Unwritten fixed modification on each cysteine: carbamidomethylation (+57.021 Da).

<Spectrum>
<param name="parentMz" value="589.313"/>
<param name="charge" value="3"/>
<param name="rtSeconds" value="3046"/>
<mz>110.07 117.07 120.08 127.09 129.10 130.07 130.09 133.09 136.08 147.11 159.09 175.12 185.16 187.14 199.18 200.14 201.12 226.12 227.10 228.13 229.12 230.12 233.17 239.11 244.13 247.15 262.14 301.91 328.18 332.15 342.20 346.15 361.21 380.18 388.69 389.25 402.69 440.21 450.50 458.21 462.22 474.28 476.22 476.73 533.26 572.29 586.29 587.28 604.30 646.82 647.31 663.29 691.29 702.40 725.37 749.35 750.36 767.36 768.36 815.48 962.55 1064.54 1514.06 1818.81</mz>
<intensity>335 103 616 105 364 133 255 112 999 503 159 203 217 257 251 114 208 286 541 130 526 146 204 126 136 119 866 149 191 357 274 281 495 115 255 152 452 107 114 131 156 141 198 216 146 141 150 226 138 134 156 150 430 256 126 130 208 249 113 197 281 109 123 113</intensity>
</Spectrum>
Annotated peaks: 147.11 y1 +K, 262.14 y2 +D, 361.21 y3 +V, 474.28 y4 +L, 702.40 y6 +LD, 815.48 y7 +L, 962.55 y8 +F, 691.29 b7, 346.15 b7++, 402.69 b8++ +L, 476.22 b9++ +F, 1064.54 b10 +L, 646.82 b12++ +LD, 129.10 y1-H2O, 130.09 y1-NH3, 244.13 y2-H2O, 572.29 y5-NH3, 117.07 a2, 663.29 a7, 328.18 int. DLV, 342.20 int. LLD, 110.07 immonium H, 120.08 immonium F, 476.73 b9++ iso1
Possible sequences:
- SGGTHNHLFLLDLVDK 0.99
Elemental formula: C79H124N22O24 | Share of listed intensity explained: 46%

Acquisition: Digest: trypsin. The measurements used Q Exactive as the mass spectrometer and HCD for fragmentation.